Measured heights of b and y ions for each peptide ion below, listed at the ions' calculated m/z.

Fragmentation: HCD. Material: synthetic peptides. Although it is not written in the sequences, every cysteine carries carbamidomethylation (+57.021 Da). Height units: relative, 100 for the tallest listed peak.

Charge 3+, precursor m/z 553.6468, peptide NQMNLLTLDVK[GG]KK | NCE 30
147.113/24 "y1"
243.109/40 "b2"
275.208/11 "y2"
308.711/6 "y4^2+"
366.224/6 "y5^2+"
374.149/7 "b3"
422.766/9 "y6^2+"
473.290/35 "y7^2+"
517.346/12 "y3"
529.832/34 "y8^2+"
586.374/31 "y9^2+"
601.276/5 "b5"
616.414/15 "y4"
643.396/75 "y10^2+"
708.916/100 "y11^2+"
731.441/26 "y5"
772.945/7 "y12^2+"
844.525/17 "y6"
945.573/46 "y7"
1058.657/18 "y8"

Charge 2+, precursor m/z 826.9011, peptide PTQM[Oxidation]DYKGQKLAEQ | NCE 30
147.076/54 "y1"
199.108/11 "b2"
276.119/21 "y2"
327.166/14 "b3"
347.156/19 "y3"
460.240/17 "y4"
588.335/18 "y5"
589.229/34 "b5"
597.285/19 "b10^2+"
653.827/52 "b11^2+"
689.345/58 "b12^2+"
727.851/12 "y12^2+"
753.867/100 "b13^2+"
773.415/37 "y7"
778.375/29 "y13^2+"
901.510/33 "y8"
1064.573/27 "y9"
1326.636/18 "y11"

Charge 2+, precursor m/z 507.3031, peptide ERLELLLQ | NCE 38
147.076/100 "y1"
260.160/23 "y2"
286.151/6 "b2"
399.235/4 "b3"
528.278/47 "b4"
641.362/71 "b5"
754.446/92 "b6"
867.530/16 "b7"

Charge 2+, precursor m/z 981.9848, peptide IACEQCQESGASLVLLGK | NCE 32
147.113/14 "y1"
185.128/16 "b2"
204.134/89 "y2"
317.218/78 "y3"
345.159/40 "b3"
430.302/100 "y4"
474.202/19 "b4"
529.371/37 "y5"
602.260/17 "b5"
642.455/11 "y6"
729.487/23 "y7"
762.291/8 "b6"
800.524/11 "y8"
857.545/32 "y9"
890.349/6 "b7"
944.578/48 "y10"
1019.392/7 "b8"
1073.620/33 "y11"
1106.424/4 "b9"
1163.446/3 "b10"
1201.679/20 "y12"
1234.483/5 "b11"
1361.709/37 "y13"
1489.768/12 "y14"
1618.811/6 "y15"

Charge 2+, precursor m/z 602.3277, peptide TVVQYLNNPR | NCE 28
175.119/2 "y1"
201.123/100 "b2"
272.172/21 "y2"
300.192/20 "b3"
307.174/1 "y5^2+"
386.215/11 "y3"
388.706/1 "y6^2+"
428.250/9 "b4"
452.735/9 "y7^2+"
500.258/31 "y4"
502.270/25 "y8^2+"
591.314/5 "b5"
613.342/45 "y5"
704.398/1 "b6"
776.405/94 "y6"
904.464/58 "y7"
932.484/1 "b8"
1003.532/52 "y8"

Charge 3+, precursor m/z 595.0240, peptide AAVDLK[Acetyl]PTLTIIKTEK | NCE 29
143.081/29 "b2"
147.113/6 "y1"
242.150/10 "b3"
357.177/8 "b4"
377.203/5 "y3"
505.298/8 "y4"
572.353/76 "y10^2+"
618.382/12 "y5"
640.366/3 "b6"
657.406/67 "y11^2+"
713.948/22 "y12^2+"
731.466/8 "y6"
771.461/55 "y13^2+"
820.995/26 "y14^2+"
832.514/17 "y7"
945.598/9 "y8"
1046.646/6 "y9"
1143.698/100 "y10"
1313.804/3 "y11"

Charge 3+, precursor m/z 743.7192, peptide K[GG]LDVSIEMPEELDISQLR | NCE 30
175.119/9 "y1"
288.203/9 "y2"
329.182/1 "b5^2+"
416.262/11 "y3"
422.748/1 "y7^2+"
450.245/5 "b7^2+"
471.256/5 "b3"
487.269/1 "y8^2+"
503.294/44 "y4"
515.766/1 "b8^2+"
564.292/2 "b9^2+"
570.325/14 "b4"
600.317/100 "y10^2+"
616.378/36 "y5"
628.813/1 "b10^2+"
657.357/15 "b5"
665.837/16 "y11^2+"
693.334/2 "b11^2+"
731.405/63 "y6"
770.441/19 "b6"
807.390/1 "b13^2+"
830.417/2 "y14^2+"
844.489/36 "y7"
899.483/53 "b7"
971.477/1 "b16^2+"
973.531/33 "y8"
1030.524/42 "b8"
1102.574/19 "y9"
1199.627/54 "y10"
1256.619/2 "b10"
1330.667/3 "y11"
1385.662/2 "b11"

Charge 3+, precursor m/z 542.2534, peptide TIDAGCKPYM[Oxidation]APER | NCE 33
175.119/7 "y1"
215.139/24 "b2"
330.166/9 "b3"
401.214/9 "y3"
440.205/3 "y7^2+"
472.251/10 "y4"
504.253/10 "y8^2+"
584.268/5 "y9^2+"
612.779/18 "y10^2+"
619.287/3 "y5"
648.297/29 "y11^2+"
705.811/100 "y12^2+"
762.353/3 "y13^2+"
782.350/4 "y6"
879.403/60 "y7"
1007.498/5 "y8"

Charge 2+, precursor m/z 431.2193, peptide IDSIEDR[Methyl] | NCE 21
189.135/4 "y1"
229.118/54 "b2"
304.162/5 "y2"
316.150/9 "b3"
317.164/4 "y5^2+"
374.677/1 "y6^2+"
433.204/39 "y3"
546.288/12 "y4"
633.320/100 "y5"
748.347/60 "y6"